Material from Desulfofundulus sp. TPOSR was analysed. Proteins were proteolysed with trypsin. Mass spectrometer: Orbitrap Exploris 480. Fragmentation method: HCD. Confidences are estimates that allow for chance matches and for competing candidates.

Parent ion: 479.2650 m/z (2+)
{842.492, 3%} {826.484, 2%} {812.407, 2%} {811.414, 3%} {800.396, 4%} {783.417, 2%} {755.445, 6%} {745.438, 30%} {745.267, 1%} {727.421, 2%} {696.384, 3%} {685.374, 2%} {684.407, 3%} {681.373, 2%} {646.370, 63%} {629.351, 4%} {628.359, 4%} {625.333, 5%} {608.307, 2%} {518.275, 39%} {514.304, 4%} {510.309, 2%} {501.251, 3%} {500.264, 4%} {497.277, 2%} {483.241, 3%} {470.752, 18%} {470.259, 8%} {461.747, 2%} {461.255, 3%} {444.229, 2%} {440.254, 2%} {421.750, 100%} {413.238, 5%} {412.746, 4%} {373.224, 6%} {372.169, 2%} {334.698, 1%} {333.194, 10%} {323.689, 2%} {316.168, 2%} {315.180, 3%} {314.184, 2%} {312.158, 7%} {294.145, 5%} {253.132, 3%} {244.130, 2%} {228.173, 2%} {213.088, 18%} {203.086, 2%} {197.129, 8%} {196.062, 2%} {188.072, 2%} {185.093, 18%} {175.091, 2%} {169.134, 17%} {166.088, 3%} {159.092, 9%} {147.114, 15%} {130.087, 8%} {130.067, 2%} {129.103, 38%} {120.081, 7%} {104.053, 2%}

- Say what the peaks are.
  147.114	y1 +K
333.194	y2 +W
461.255	y3 +Q
518.275	y4 +G
646.370	y5 +K
323.689	y5++
745.438	y6 +V
373.224	y6++
842.492	y7 +P
421.750	y7++
213.088	b2 +DP
312.158	b3 +V
440.254	b4 +K
497.277	b5 +G
625.333	b6 +Q
811.414	b7 +W
129.103	y1-H2O
130.087	y1-NH3
316.168	y2-NH3
444.229	y3-NH3
500.264	y4-H2O
501.251	y4-NH3
413.238	y7-NH3++
294.145	b3-H2O
608.307	b6-NH3
185.093	a2
783.417	a7
470.259	prec-H2O++
470.752	prec-NH3++
169.134	int PV-CO
197.129	int PV
228.173	int VK
314.184	int KGQ
372.169	int GQW
510.309	int PVKGQ
696.384	int PVKGQW
159.092	immonium W

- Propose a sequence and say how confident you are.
  1. DPVKGQWK (confident)

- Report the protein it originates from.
  CO-methylating acetyl-CoA synthase (cdhC, A0A6N7IV95, Desulfofundulus thermobenzoicus), residues 556 to 563 (shared; other genes: 2).

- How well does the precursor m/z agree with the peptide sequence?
  The theoretical m/z is 479.2613, which gives an error of +7.8 ppm.